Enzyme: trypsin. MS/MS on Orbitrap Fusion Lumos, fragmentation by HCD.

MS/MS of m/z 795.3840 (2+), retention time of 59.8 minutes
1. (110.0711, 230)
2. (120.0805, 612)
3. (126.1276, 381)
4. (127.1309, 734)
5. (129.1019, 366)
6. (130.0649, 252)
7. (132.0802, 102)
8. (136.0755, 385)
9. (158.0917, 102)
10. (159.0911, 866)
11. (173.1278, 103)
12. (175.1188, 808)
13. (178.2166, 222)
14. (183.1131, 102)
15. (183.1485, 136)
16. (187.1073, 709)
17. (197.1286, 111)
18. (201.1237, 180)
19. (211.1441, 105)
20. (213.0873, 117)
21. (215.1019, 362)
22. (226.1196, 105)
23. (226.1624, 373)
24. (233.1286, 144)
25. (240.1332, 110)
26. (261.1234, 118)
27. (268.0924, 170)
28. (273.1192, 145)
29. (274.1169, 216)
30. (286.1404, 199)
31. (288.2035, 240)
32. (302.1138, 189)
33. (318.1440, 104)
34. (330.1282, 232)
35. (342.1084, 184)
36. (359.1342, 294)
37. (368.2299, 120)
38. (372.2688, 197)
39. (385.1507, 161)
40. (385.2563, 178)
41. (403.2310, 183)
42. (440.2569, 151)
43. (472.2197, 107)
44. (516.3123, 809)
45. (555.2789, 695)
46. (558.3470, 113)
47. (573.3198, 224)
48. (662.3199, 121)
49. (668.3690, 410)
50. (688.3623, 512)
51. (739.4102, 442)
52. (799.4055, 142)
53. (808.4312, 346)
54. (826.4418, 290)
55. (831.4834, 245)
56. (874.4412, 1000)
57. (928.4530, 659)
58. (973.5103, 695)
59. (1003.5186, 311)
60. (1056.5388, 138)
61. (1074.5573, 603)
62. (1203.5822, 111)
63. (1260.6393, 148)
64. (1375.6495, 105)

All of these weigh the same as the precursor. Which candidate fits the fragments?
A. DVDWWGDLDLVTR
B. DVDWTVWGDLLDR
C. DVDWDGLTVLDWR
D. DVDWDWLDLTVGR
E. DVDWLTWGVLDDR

Candidate B, DVDWTVWGDLLDR. b and y ion matches: 6 for A, 11 for B, 6 for C, 6 for D and 6 for E.

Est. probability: 99%
Marked peaks: {"158.0917": "y(1)-NH3", "159.0911": "imm(W)", "175.1188": "y(1)", "187.1073": "a(2)", "215.1019": "b(2)", "273.1192": "y(2)-NH3", "286.1404": "int GDL", "330.1282": "b(3)", "359.1342": "int WGD", "403.2310": "y(3)", "472.2197": "int WGDL", "516.3123": "y(4)", "688.3623": "y(6)", "874.4412": "y(7)", "973.5103": "y(8)", "1056.5388": "y(9)-H2O", "1074.5573": "y(9)", "1260.6393": "y(10)", "1375.6495": "y(11)"}